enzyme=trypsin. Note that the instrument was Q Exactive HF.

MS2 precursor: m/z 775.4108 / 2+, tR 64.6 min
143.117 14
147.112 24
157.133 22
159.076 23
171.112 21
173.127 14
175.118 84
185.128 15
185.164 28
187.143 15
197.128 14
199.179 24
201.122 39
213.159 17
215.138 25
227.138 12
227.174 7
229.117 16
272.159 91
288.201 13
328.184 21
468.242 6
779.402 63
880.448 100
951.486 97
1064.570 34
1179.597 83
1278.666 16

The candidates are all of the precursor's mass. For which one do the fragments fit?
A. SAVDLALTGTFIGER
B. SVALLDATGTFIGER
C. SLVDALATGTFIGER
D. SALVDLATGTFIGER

D; SALVDLATGTFIGER.

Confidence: almost certain
Peak identities: y1 at 175.118, y7 at 779.402, y8 at 880.448, y9 at 951.486, y10 at 1064.570, y11 at 1179.597, y12 at 1278.666, b2 at 159.076, b3 at 272.159, b5-H2O at 468.242, internal IG-CO at 143.117, internal AL-CO at 157.133, internal IG at 171.112, internal AL at 185.128, internal LV-CO at 185.164, internal DL-CO at 201.122, internal LV at 213.159, internal DL at 229.117, internal LVD at 328.184